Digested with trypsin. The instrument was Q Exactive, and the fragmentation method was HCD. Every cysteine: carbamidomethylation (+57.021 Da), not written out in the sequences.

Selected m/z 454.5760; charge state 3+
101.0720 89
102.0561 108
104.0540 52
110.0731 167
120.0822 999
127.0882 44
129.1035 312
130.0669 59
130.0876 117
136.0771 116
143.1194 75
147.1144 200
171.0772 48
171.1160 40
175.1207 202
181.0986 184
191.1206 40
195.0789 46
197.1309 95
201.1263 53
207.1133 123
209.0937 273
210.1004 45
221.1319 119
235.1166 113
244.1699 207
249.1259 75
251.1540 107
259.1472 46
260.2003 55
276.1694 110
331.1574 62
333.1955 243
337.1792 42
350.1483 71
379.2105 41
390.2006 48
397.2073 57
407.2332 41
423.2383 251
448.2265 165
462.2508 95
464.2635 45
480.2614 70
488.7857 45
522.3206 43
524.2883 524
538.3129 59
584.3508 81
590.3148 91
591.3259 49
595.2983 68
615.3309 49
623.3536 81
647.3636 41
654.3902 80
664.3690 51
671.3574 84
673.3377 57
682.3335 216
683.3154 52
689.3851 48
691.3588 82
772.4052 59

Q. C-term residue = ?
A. Arginine (R).

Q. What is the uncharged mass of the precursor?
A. Multiplying (m/z − 1.00728) by 3 gives a neutral mass of 1360.706 Da.

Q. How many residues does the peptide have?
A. 11 residues in total.

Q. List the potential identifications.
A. NPHLQTFTFTR
Confidence in the match: 99%
Could also be: none

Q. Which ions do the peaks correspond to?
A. y1 (175.1207); y2 (276.1694); y3 (423.2383); y4 (524.2883); y5 (671.3574); y6 (772.4052); b4 (462.2508); b5 (590.3148); b6 (691.3588); y10-H2O^2 (615.3309); b2-NH3 (195.0789); b3-H2O (331.1574); b6-H2O^2 (337.1792); int HLQ (379.2105); int HLQT (480.2614); imm(Q) (101.0720); imm(H) (110.0731); imm(F) (120.0822)